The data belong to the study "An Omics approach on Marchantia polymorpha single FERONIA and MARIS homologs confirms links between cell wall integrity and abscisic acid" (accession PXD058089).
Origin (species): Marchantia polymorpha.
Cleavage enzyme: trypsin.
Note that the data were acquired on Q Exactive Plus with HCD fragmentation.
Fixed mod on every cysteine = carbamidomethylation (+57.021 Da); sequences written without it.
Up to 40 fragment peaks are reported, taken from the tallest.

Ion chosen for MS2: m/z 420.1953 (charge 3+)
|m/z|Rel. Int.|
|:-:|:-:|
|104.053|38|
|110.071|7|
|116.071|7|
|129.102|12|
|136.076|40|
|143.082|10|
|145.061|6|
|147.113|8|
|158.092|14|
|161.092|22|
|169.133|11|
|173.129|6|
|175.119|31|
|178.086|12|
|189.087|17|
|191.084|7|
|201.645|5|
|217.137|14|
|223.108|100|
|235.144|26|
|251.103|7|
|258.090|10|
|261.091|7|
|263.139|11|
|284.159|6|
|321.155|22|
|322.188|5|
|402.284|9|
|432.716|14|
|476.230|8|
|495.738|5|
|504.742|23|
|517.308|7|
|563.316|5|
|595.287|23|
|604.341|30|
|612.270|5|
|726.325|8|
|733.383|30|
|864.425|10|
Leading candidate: SYGSMESDVKR (prob. 99%)
Modifications: none; Calculated mass: 1257.5660 Da; Precursor mass error: -1.5 ppm; Explained intensity: 60%; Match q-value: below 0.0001; Protein match: PPIase cyclophilin-type domain-containing protein (AXG93_2884s1190, A0A176WNB5); Protein positions: 177-187; Order taken from the database: S1-Y2, V9-K10
Ion assignments: 104.053 is M immonium, 136.076 is Y immonium, 145.061 is int(GS), 158.092 is y1-NH3, 175.119 is y1, 201.645 is y3++, 223.108 is a2, 251.103 is b2, 261.091 is int(ME), 402.284 is y3, 432.716 is y7++, 476.230 is y8++, 495.738 is y9-H2O++, 504.742 is y9++, 517.308 is y4, 604.341 is y5, 733.383 is y6, 864.425 is y7